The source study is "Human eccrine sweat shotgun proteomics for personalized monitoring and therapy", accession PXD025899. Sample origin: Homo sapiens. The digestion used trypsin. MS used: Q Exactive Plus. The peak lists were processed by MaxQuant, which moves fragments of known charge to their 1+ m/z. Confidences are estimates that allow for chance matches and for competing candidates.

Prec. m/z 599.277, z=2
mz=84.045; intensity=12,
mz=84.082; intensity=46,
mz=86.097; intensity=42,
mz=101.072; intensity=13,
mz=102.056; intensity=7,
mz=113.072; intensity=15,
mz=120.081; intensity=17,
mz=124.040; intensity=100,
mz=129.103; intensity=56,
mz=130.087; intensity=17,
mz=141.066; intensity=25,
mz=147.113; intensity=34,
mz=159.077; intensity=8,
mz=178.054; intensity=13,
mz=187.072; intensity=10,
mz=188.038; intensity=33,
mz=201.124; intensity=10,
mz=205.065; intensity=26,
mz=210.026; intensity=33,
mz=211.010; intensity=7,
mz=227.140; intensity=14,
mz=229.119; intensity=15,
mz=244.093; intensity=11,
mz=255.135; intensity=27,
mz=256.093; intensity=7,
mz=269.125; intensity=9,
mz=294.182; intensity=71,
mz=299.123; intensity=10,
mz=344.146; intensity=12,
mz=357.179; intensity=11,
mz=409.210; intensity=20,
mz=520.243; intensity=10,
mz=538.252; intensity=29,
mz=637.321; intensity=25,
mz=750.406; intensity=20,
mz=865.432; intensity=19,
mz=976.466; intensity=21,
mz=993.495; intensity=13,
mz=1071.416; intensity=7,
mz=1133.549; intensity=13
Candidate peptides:
1. GM(ox)QDLVEDFK - 99%
Modified residues: oxidation on M2; Formula: C51H80N12O19S; Matched intensity: 67%; Backbone bonds with an ion: 8 of 9; Species: Homo sapiens
Annotated peaks:
mz=84.045; intensity=12; annotation=imm E-H2O,
mz=84.082; intensity=46; annotation=imm K-NH3,
mz=86.097; intensity=42; annotation=imm L/I,
mz=101.072; intensity=13; annotation=imm Q,
mz=102.056; intensity=7; annotation=imm E,
mz=113.072; intensity=15; annotation=n/a,
mz=120.081; intensity=17; annotation=imm F,
mz=124.040; intensity=100; annotation=n/a,
mz=129.103; intensity=56; annotation=y1-H2O+,
mz=130.087; intensity=17; annotation=y1-NH3+,
mz=141.066; intensity=25; annotation=b2-CH4SO+,
mz=147.113; intensity=34; annotation=y1+,
mz=159.077; intensity=8; annotation=n/a,
mz=178.054; intensity=13; annotation=n/a,
mz=187.072; intensity=10; annotation=n/a,
mz=188.038; intensity=33; annotation=n/a,
mz=201.124; intensity=10; annotation=internal DL-CO,
mz=205.065; intensity=26; annotation=b2+,
mz=210.026; intensity=33; annotation=n/a,
mz=211.010; intensity=7; annotation=n/a,
mz=227.140; intensity=14; annotation=n/a,
mz=229.119; intensity=15; annotation=internal DL,
mz=244.093; intensity=11; annotation=internal QD,
mz=255.135; intensity=27; annotation=n/a,
mz=256.093; intensity=7; annotation=n/a,
mz=269.125; intensity=9; annotation=b3-CH4SO+,
mz=294.182; intensity=71; annotation=y2+,
mz=299.123; intensity=10; annotation=n/a,
mz=344.146; intensity=12; annotation=internal VED,
mz=357.179; intensity=11; annotation=internal QDL,
mz=409.210; intensity=20; annotation=y3+,
mz=520.243; intensity=10; annotation=y4-H2O+,
mz=538.252; intensity=29; annotation=y4+,
mz=637.321; intensity=25; annotation=y5+,
mz=750.406; intensity=20; annotation=y6+,
mz=865.432; intensity=19; annotation=y7+,
mz=976.466; intensity=21; annotation=y8-NH3+,
mz=993.495; intensity=13; annotation=y8+,
mz=1071.416; intensity=7; annotation=n/a,
mz=1133.549; intensity=13; annotation=n/a